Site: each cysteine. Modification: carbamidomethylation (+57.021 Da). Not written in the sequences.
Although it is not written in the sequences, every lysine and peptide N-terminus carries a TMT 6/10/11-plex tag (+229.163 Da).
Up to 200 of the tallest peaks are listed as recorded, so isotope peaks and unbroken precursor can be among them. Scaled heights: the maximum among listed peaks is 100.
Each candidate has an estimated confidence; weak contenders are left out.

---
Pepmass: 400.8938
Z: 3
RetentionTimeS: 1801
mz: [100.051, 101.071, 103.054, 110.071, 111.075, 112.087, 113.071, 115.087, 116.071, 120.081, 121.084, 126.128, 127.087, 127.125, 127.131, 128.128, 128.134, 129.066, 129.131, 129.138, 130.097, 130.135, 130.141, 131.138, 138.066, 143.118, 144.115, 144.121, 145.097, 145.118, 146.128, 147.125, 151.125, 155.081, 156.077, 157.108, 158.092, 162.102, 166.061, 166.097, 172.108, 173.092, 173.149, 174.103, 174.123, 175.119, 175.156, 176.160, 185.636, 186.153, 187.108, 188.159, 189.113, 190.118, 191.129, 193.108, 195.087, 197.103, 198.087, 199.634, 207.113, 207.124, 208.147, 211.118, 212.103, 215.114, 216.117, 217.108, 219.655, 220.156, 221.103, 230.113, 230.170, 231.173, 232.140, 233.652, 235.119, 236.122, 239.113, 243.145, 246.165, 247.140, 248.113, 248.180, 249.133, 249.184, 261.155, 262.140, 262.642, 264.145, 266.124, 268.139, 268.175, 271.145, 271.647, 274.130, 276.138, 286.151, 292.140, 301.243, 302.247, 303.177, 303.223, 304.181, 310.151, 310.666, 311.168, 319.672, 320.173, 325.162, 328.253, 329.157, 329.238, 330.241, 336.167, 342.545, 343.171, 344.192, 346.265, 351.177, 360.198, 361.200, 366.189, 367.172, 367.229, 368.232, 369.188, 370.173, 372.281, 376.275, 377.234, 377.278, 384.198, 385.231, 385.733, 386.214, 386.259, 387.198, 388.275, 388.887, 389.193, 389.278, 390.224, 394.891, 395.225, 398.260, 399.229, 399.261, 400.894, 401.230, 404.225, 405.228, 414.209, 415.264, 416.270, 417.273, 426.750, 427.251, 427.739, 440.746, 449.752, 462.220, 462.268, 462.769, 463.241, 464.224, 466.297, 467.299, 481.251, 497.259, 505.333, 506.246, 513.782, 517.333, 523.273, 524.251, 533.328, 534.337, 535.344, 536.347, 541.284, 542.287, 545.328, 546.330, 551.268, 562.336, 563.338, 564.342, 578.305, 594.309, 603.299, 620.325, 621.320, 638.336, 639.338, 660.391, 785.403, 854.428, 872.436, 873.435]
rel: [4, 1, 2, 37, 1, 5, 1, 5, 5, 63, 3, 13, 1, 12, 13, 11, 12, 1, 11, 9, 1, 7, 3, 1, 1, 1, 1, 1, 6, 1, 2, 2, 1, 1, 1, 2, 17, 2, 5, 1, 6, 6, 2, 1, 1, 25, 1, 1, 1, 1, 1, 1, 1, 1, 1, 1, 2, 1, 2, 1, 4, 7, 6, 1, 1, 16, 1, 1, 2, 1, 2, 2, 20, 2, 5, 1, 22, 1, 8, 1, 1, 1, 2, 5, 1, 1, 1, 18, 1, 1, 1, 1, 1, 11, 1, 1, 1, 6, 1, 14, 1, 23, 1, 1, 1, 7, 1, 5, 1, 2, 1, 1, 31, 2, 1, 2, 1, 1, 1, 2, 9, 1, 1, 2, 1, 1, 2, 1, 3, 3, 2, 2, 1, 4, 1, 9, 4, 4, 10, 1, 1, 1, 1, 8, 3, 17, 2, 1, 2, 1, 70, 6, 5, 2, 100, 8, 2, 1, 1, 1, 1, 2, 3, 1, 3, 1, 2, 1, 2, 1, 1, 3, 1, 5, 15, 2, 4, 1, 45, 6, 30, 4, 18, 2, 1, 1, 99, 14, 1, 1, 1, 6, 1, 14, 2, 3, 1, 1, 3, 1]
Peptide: VSFPHTAGR (confidence 99%)
Modifications: only the fixed ones
Molecular formula: C51[13C]4H86N15[15N]O14
Theoretical neutral mass: 1199.6614 Da
Explained intensity: 84%
Cleavages seen: 8 of 8
Protein: Protein-glucosylgalactosylhydroxylysine glucosidase (Pgghg, A6HXL9)
Location: 676-684
Organism: Rattus norvegicus
Measured neutral mass: 1199.660 Da
Peaks accounted for: 101.07 int AG-CO, 110.07 imm. H, 111.08 imm. H isotope, 112.09 imm. R-NH3, 120.08 imm. F, 121.08 imm. F isotope, 126.13 reporter, 127.13 reporter, 127.13 reporter, 128.13 reporter, 128.13 reporter, 129.07 int AG, 129.13 reporter, 129.14 reporter, 130.14 reporter, 130.14 reporter, 131.14 reporter, 145.10 int TA-CO, 155.08 int TA-H2O, 157.11 y1-H2O, 158.09 y1-NH3, 173.09 int TA, 175.12 y1, 207.12 int PH-CO, 211.12 int HT-CO, 212.10 int TAG-H2O, 215.11 y2-NH3, 216.12 y2-NH3 isotope, 221.10 int HT-H2O, 230.11 int TAG, 230.17 tag ion, 231.17 tag ion isotope, 232.14 y2, 235.12 int PH, 236.12 int PH isotope, 239.11 int HT, 262.14 y5-H2O 2+, 262.64 y5-H2O 2+ isotope, 271.15 y5 2+, 271.65 y5 2+ isotope, 286.15 y3-NH3, 292.14 int HTA-H2O, 301.24 a1, 302.25 a1 isotope, 303.18 y3, 304.18 y3 isotope, 310.15 int HTA, 310.67 y6-H2O 2+, 311.17 y6-H2O 2+ isotope, 319.67 y6 2+, 320.17 y6 2+ isotope, 329.24 b1, 330.24 b1 isotope, 336.17 int PHT, 367.17 int HTAG, 384.20 y7-H2O 2+, 386.21 y4-H2O, 387.20 y4-NH3, 388.28 a2, 389.28 a2 isotope, 390.22 b5-H2O 2+, 394.89 precursor-H2O 3+, 395.23 precursor-H2O 3+ isotope, 398.26 b2-H2O, 399.23 b5 2+, 399.26 b2-H2O isotope, 400.89 precursor 3+, 401.23 precursor 3+ isotope, 404.23 y4, 405.23 y4 isotope, 416.27 b2, 417.27 b2 isotope, 440.75 b6-H2O 2+, 449.75 b6 2+, 464.22 int PHTAG, 513.78 b8 2+, 523.27 y5-H2O, 524.25 y5-NH3, 535.34 a3, 536.35 a3 isotope, 541.28 y5, 542.29 y5 isotope, 545.33 b3-H2O, 546.33 b3-H2O isotope, 563.34 b3, 564.34 b3 isotope, 620.33 y6-H2O, 638.34 y6, 639.34 y6 isotope, 660.39 b4, 785.40 y7, 854.43 y8-H2O, 872.44 y8, 873.44 y8 isotope

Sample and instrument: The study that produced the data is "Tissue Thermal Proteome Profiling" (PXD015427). Source organism: Rattus norvegicus. The proteins underwent trypsin digestion. Fragment spectra were generated by HCD and measured on Q Exactive.